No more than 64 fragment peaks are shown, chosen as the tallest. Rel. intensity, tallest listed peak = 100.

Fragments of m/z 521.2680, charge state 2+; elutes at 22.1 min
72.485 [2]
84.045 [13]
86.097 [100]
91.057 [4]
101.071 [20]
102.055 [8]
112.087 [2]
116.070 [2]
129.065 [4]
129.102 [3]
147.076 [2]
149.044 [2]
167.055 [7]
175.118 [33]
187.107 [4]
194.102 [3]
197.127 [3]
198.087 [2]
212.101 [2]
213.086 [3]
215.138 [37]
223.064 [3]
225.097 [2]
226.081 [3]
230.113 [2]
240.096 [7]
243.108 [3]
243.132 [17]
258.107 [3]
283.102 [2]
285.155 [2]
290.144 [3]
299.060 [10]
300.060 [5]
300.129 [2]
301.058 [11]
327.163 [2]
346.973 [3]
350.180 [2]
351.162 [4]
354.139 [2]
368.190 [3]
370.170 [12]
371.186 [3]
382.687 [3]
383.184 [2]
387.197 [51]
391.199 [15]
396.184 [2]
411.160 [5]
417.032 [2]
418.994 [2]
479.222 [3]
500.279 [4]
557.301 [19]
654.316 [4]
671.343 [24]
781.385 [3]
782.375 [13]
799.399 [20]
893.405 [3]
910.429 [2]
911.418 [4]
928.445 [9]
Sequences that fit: {"IEQNGLPDR": "99%"}
Mods: none | Elemental formula: C43H72N14O16 | Mass error: -3.5 ppm | Explained intensity: 80% | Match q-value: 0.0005 | Protein: Transcriptional regulator, MarR family (NITMOv2_3818, A0A0K2GGW6) | Location: 7-15 | Species: Nitrospira moscoviensis | Stretches of unproven order: none
Matched peaks: 84.045: imm. E-H2O, 86.097: imm. L/I, 101.071: imm. Q, 102.055: imm. E, 112.087: imm. R-NH3, 175.118: y1, 213.086: int. PD, 215.138: a2, 230.113: int. EQ-CO, 240.096: int. EQ-H2O, 243.108: int. QN, 243.132: b2, 258.107: int. EQ, 285.155: int. NGL, 290.144: y2, 300.129: int. QNG, 370.170: y3-NH3, 371.186: b3, 387.197: y3, 391.199: y7-H2O++, 500.279: y4, 557.301: y5, 654.316: y6-NH3, 671.343: y6, 781.385: y7-H2O, 782.375: y7-NH3, 799.399: y7, 910.429: y8-H2O, 911.418: y8-NH3, 928.445: y8

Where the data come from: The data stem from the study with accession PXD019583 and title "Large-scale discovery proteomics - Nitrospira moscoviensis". The sample material stems from Nitrospira moscoviensis. Recorded for this sample: run type: fraction series; strain: M-1; genome: NZ_CP011801.1; material: cells; medium: NOB mineral salts medium with nitrite; setting: membrane bioreactor, steady state; extract: soluble protein fraction, high pH reversed-phase fractionated; fraction: high pH fraction 1. For digestion, trypsin was used. What were the spectra measured on? Q Exactive.